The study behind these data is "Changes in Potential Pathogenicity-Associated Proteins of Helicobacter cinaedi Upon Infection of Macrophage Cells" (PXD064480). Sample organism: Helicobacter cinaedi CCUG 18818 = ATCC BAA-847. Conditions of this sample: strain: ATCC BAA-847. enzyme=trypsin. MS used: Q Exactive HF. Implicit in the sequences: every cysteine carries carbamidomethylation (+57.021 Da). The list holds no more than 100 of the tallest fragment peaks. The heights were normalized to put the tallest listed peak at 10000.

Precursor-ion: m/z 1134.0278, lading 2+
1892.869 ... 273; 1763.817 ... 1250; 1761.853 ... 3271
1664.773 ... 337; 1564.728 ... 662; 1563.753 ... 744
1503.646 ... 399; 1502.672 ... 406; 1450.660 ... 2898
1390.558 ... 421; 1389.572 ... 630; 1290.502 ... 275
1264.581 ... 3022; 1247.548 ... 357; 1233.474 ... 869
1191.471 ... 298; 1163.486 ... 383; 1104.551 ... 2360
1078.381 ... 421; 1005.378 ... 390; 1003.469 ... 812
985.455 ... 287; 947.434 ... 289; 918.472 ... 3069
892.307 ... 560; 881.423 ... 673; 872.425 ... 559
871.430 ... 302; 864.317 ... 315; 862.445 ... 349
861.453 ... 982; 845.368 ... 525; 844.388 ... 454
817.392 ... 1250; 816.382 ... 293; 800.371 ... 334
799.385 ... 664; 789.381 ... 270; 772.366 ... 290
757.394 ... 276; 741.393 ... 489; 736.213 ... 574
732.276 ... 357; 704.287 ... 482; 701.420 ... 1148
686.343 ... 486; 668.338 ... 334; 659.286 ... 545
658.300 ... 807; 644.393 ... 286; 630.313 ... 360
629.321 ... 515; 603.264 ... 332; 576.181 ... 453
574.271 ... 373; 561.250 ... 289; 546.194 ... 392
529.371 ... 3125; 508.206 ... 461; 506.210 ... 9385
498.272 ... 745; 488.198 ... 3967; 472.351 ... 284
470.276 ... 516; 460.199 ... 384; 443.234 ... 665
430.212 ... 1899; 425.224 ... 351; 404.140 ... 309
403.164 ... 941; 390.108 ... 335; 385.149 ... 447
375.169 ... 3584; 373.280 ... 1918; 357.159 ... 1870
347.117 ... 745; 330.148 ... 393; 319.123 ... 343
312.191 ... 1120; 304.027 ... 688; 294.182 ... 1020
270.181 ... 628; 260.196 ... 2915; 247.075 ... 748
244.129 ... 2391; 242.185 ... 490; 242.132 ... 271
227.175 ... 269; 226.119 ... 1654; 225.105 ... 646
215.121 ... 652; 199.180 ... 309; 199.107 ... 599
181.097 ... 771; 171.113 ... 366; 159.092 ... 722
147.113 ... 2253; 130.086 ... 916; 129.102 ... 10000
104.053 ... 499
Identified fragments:
  104.053 Imm-M
  129.102 y(1)-H2O+
  130.086 y(1)-NH3+
  147.113 y(1)+
  159.092 Imm-W
  171.113 int PT-CO
  181.097 int PT-H2O
  199.107 int PT
  199.180 int IL-CO
  227.175 int IL
  242.185 y(2)-H2O+
  244.129 int DK
  247.075 b(2)+
  260.196 y(2)+
  270.181 int GVI
  294.182 int PTL-H2O
  312.191 int PTL
  319.123 int WC-CO
  330.148 int MPT
  347.117 int WC
  357.159 b(3)-H2O+
  373.280 y(3)+
  375.169 b(3)+
  390.108 int GCGD
  404.140 int CWG
  443.234 int MPTL
  460.199 int LWC
  472.351 y(4)+
  488.198 b(4)-H2O+
  498.272 int PTLW
  506.210 b(4)+
  529.371 y(5)+
  561.250 int TLWC
  603.264 b(5)+
  644.393 y(6)+
  658.300 int PTLWC
  701.420 y(7)+
  799.385 b(7)-H2O+
  800.371 b(7)-NH3+
  817.392 b(7)+
  861.453 y(8)+
  872.425 y(15)-H2O++
  881.423 y(15)++
  918.472 y(9)+
  985.455 b(8)-H2O+
  1003.469 b(8)+
  1104.551 y(10)+
  1247.548 y(11)-NH3+
  1264.581 y(11)+
  1389.572 b(11)-NH3+
  1450.660 y(12)+
  1563.753 y(13)+
  1664.773 y(14)+
  1761.853 y(15)+
  1892.869 y(16)+
Proposed sequence: MDKMPTLWCWGCGDGVILK (confidence 0.99)
Modified residues: only the fixed ones
Formula: C100H155N25O27S4
Precursor mass error: +0.1 ppm
Matched intensity: 77%
Bond coverage: 17 of 18
Protein: 2-oxoglutarate-acceptor oxidoreductase subunit OorB (oorB, A0ABN0B8A6)
Residues: 11-29
Taxon: Helicobacter cinaedi
Neutral mass: 2266.041 Da
Order not fixed by the main ion series: M1-D2